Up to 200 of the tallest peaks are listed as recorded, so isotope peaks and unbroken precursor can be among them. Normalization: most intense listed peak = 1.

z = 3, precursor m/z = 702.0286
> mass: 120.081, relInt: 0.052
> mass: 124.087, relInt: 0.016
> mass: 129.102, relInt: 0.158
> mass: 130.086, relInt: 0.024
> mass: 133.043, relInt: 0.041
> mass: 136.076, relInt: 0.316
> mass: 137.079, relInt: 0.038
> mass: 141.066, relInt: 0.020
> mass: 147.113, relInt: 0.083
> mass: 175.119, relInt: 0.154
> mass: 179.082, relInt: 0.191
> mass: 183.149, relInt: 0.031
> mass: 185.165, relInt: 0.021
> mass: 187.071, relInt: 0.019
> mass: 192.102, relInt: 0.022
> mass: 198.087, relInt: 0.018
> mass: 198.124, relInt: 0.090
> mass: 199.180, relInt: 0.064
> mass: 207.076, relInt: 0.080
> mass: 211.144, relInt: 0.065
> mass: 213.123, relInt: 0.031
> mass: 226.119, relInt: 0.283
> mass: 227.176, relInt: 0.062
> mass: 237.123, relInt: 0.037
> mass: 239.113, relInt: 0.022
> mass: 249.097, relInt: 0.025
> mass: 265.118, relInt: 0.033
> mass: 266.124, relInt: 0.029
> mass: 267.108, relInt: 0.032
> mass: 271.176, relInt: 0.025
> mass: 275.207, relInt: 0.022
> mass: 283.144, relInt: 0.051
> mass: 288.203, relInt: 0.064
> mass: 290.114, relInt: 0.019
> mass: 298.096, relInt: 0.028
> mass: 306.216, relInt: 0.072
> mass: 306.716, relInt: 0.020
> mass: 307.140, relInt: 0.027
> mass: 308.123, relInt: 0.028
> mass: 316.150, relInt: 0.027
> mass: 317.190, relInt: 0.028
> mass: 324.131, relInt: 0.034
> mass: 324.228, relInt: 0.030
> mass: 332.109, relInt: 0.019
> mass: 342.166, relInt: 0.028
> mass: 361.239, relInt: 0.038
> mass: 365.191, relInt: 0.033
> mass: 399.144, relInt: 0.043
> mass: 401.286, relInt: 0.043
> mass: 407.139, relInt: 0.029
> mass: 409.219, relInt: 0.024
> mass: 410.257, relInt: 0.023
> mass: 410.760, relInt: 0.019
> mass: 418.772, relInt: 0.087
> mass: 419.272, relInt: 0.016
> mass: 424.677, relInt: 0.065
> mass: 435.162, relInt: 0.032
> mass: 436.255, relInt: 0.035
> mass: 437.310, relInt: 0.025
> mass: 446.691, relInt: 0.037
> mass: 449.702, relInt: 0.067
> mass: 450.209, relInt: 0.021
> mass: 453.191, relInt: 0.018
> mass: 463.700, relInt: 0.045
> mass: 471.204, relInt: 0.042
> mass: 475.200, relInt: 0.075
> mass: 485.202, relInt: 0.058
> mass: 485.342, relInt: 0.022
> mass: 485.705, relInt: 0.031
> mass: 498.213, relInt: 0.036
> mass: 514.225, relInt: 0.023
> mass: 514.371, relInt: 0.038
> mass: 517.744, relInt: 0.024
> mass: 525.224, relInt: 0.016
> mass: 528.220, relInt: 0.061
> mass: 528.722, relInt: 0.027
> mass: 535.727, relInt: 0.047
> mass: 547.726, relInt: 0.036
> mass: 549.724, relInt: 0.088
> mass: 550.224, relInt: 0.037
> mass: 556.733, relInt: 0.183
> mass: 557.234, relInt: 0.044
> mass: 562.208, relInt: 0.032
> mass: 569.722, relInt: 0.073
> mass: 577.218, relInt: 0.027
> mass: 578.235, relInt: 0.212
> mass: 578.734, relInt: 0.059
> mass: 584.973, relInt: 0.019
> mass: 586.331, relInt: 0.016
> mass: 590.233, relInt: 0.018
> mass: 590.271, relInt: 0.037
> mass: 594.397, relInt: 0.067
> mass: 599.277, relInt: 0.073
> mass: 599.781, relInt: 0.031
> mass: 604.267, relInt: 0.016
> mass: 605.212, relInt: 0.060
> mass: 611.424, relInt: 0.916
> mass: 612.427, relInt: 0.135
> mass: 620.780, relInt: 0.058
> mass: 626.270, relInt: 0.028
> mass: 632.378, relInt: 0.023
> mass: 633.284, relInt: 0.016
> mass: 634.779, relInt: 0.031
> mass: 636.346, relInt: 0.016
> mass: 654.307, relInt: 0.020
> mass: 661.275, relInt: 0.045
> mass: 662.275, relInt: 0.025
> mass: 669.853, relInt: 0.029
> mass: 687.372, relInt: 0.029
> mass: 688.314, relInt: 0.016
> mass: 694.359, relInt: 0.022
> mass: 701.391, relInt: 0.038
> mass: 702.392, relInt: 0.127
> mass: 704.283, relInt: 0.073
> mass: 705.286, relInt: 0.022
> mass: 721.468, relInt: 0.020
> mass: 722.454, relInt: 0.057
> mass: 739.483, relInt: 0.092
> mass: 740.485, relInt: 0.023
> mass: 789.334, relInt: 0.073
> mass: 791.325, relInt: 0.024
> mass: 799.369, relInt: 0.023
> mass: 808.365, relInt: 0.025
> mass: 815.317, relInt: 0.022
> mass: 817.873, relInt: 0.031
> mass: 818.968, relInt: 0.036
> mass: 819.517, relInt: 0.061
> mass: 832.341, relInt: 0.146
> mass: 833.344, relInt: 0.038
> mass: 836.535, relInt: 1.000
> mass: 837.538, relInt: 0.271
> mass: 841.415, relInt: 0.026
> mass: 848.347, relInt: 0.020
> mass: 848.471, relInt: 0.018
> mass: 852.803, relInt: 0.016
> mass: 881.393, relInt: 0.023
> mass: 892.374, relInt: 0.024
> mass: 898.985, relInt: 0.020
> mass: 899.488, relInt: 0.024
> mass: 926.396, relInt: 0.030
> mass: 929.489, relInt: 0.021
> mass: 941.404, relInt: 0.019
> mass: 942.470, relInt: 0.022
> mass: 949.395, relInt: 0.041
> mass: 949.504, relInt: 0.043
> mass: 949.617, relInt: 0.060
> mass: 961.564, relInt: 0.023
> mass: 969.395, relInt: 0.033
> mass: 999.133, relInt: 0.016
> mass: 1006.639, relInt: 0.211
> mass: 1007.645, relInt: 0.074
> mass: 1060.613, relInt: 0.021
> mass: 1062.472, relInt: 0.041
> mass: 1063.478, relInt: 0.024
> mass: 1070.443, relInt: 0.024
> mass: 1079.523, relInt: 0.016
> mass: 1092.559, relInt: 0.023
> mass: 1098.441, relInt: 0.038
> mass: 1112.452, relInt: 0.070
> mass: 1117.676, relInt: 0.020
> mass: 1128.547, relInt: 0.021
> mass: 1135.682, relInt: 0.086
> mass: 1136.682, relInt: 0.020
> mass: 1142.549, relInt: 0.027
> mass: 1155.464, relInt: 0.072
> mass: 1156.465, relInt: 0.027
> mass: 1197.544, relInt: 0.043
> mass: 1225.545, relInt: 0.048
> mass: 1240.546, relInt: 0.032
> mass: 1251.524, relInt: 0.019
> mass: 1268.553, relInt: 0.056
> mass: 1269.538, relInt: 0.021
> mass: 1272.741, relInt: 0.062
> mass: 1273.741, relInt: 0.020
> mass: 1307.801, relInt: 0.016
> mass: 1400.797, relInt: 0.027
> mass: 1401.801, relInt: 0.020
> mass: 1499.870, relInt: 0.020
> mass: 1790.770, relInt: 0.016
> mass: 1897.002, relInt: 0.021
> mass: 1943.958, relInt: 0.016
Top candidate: (carb)-YTC(cam)HVQHEGLPQPLILR
Assignment confidence: 99%
Calculated monoisotopic mass: 2103.0684 Da | Source protein: HLA class I histocompatibility antigen, alpha chain F (HLA-F, P30511) | Order taken from the database: none
Peak assignments:
* 836.535 = y7
* 611.424 = y5
* 136.076 = Y immonium
* 226.119 = PQ internal
* 837.538 = y7 iso1
* 578.235 = b9++
* 1006.639 = y9
* 179.082 = a1
* 175.119 = y1
* 832.341 = b6
* 612.427 = y5 iso1
* 739.483 = y6
* 198.124 = PQ-CO internal
* 549.724 = b8++
* 418.772 = y7++
* 1135.682 = y10
* 207.076 = b1
* 1007.645 = y9 iso1
* 704.283 = b5
* 569.722 = b9-NH3++
* 1155.464 = b9
* 306.216 = y5++
* 594.397 = y5-NH3
* 211.144 = LP internal
* 288.203 = y2
* 199.180 = LI-CO internal
* 1272.741 = y11
* 227.176 = LI internal
* 949.617 = y8
* 605.212 = b4
* 578.734 = b9++ iso1
* 485.202 = b7++
* 722.454 = y6-NH3
* 1268.553 = b10
* 401.286 = y3
* 399.144 = TC(cam)H internal
* 949.504 = y16++
* 133.043 = C(cam) immonium
* 514.371 = y4
* 137.079 = Y immonium iso1
* 1098.441 = b8
* 833.344 = b6 iso1
* 550.224 = b8++ iso1
* 818.968 = y14++
* 498.213 = TC(cam)HV internal
* 436.255 = LPQP internal
* 324.131 = HEG internal
* 969.395 = b7
* 365.191 = HVQ internal
* 1240.546 = a10
* 267.108 = HE internal
* 634.779 = b10++
* 183.149 = LP-CO internal
* 485.705 = b7++ iso1
* 324.228 = PLI internal
* 266.124 = QH internal
* 298.096 = C(cam)H internal
* 308.123 = b2
* 1400.797 = y12
* 577.218 = a4
* 1156.465 = b9 iso1
* 271.176 = y2-NH3
* 249.097 = HE-H2O internal
* 437.310 = PLIL internal
* 1070.443 = a8
* 899.488 = y15++ iso1
* 410.257 = y7-NH3++
* 740.485 = y6 iso1
* 705.286 = b5 iso1
* 239.113 = HE-CO internal
* 815.317 = b6-NH3
* 1499.870 = y13
* 1401.801 = y12 iso1
* 306.716 = y5++ iso1
* 898.985 = y15++
* 1117.676 = y10-H2O
* 1273.741 = y11 iso1
* 1136.682 = y10 iso1
* 290.114 = b2-H2O
* 941.404 = a7
* 1251.524 = b10-NH3
* 410.760 = y7-NH3++ iso1
* 187.071 = EG internal
* 419.272 = y7++ iso1
* 525.224 = C(cam)HVQ internal

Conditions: Species sampled: Homo sapiens. Proteolysis was carried out with trypsin. Fragmentation mode: HCD.